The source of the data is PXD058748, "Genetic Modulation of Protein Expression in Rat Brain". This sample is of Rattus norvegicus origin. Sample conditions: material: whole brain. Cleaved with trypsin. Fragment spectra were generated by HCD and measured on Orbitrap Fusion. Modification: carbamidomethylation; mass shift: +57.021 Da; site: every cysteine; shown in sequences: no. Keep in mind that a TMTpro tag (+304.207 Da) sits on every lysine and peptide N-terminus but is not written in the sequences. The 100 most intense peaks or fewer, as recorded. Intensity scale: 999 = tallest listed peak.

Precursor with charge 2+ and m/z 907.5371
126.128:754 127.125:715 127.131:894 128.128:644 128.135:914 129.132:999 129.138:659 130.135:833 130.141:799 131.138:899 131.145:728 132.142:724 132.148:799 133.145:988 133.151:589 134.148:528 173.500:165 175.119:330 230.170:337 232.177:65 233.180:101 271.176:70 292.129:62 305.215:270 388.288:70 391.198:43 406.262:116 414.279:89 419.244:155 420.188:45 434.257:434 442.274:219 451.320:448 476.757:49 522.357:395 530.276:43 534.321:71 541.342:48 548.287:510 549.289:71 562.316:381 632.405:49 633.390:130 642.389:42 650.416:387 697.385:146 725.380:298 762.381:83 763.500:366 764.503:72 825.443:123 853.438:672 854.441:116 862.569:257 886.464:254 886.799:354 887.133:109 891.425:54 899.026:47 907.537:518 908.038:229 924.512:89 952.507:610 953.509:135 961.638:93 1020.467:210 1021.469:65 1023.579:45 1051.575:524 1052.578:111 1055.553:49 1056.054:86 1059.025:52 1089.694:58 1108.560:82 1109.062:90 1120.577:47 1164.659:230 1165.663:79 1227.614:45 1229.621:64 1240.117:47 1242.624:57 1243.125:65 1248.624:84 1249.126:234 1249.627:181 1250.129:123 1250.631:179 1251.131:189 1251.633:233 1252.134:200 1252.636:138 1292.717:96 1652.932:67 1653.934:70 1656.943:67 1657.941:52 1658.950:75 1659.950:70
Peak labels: 451.320: y1; 522.357: y2; 650.416: y3; 763.500: y4; 862.569: y5; 961.638: y6; 1089.694: y7; 434.257: b1; 562.316: b2; 725.380: b3; 853.438: b4; 952.507: b5; 1051.575: b6; 1164.659: b7; 1292.717: b8; 632.405: y3-H2O; 633.390: y3-NH3; 406.262: a1; 534.321: a2; 697.385: a3; 825.443: a4; 924.512: a5; 1023.579: a6; 899.026: prec-NH3++; 907.537: prec++; 292.129: internal-QY; 391.198: internal-YQV; 420.188: internal-QYQ; 305.215: whole tag; 126.128: tag reporter; 127.125: tag reporter; 127.131: tag reporter; 128.128: tag reporter; 128.135: tag reporter; 129.132: tag reporter; 129.138: tag reporter; 130.135: tag reporter; 130.141: tag reporter; 131.138: tag reporter; 131.145: tag reporter; 132.142: tag reporter; 132.148: tag reporter; 133.145: tag reporter; 133.151: tag reporter; 134.148: tag reporter; 764.503: y4 iso1; 854.441: b4 iso1; 908.038: prec++ iso1; 953.509: b5 iso1; 1052.578: b6 iso1; 1165.663: b7 iso1
Proposed sequence: EQYQVVIQAK (very strong, 99%)
PTMs: only the fixed ones
Chemical formula: C70[13C]14H138N16[15N]4O23
Explained intensity: 77%
Bond coverage: 9 of 9
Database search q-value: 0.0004
Neutral mass: 1813.060 Da